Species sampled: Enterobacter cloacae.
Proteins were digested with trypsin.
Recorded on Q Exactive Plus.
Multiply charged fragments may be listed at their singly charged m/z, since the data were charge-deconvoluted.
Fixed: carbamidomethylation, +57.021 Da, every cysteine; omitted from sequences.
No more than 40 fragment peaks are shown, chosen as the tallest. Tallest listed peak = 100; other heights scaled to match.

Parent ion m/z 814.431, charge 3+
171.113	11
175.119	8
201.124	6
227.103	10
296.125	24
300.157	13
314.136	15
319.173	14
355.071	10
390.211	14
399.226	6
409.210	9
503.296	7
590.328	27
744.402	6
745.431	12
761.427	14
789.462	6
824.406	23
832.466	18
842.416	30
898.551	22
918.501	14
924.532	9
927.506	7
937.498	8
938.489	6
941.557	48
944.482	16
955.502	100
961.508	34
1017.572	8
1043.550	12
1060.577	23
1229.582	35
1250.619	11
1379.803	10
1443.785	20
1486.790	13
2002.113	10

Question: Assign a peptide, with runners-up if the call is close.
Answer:
- HYQQATLLPESLVEAK(+43.01)SLAGSR, probability 90%

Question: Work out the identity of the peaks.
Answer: 175.119 y1; 201.124 internal-SL; 227.103 internal-PE; 296.125 internal-PES-H2O; 300.157 internal-VEA; 314.136 internal-PES; 319.173 y3; 390.211 y4; 503.296 y5; 590.328 y6; 744.402 y7-NH3; 761.427 y7; 824.406 b7-H2O; 832.466 y8; 842.416 b7; 927.506 a8; 937.498 b8-H2O; 944.482 y9-NH3; 955.502 b8; 961.508 y9; 1043.550 y10-NH3; 1060.577 y10; 1250.619 b11-H2O; 1486.790 y14

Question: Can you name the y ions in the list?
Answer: y1, y3, y4, y5, y6, y7, y8, y9, y10 and y14.

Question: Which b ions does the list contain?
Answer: b7 and b8.

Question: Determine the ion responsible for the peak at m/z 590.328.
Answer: The ion observed at m/z 590.328 is y6. It represents the last 6 residues (SLAGSR), charge 1+.